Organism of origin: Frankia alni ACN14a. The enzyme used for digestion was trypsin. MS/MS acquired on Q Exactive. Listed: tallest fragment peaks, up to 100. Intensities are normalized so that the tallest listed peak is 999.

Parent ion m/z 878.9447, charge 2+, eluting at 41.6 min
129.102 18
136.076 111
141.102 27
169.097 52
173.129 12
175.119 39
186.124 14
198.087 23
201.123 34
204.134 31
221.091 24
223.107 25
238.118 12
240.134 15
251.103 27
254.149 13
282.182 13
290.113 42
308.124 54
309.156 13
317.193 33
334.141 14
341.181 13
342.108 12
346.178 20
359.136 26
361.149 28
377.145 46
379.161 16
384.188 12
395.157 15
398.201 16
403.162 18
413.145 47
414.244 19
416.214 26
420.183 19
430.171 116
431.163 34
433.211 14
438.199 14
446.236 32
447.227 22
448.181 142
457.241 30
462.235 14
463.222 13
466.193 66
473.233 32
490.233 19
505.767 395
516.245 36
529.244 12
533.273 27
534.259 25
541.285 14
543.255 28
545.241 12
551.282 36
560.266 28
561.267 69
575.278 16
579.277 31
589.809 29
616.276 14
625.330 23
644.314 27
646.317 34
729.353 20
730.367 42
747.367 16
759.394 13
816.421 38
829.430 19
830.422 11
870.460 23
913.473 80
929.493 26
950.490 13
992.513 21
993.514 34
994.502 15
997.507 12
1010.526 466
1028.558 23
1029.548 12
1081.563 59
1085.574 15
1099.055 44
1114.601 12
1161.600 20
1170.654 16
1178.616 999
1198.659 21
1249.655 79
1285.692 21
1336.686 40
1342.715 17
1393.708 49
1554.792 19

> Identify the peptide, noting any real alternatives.
ISYGSAPAPPGLAEEAAR
Estimated probability: 0.99
Not ruled out: none

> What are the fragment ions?
* 136.076 = imm(Y)
* 141.102 = internal-AP-28
* 169.097 = internal-AP
* 173.129 = a2
* 175.119 = y1
* 201.123 = b2
* 221.091 = internal-YG
* 223.107 = internal-SY-28
* 240.134 = internal-APA
* 251.103 = internal-SY
* 290.113 = internal-SYG-18
* 308.124 = internal-SYG
* 317.193 = y3
* 346.178 = b3-18
* 379.161 = internal-YGSA
* 395.157 = internal-SYGS
* 446.236 = y4
* 457.241 = y9^2
* 490.233 = b5-18
* 505.767 = y10^2
* 541.285 = y11^2
* 551.282 = a6
* 561.267 = b6-18
* 575.278 = y5
* 579.277 = b6
* 589.809 = y12^2
* 625.330 = y13^2
* 646.317 = y6
* 729.353 = b8-18
* 747.367 = b8
* 759.394 = y7
* 816.421 = y8
* 913.473 = y9
* 992.513 = y10-18
* 1010.526 = y10
* 1081.563 = y11
* 1161.600 = y12-17
* 1178.616 = y12
* 1249.655 = y13
* 1336.686 = y14
* 1393.708 = y15

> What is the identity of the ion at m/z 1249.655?
m/z 1249.655 is identified as y13, representing the last 13 residues (APAPPGLAEEAAR), charge 1+.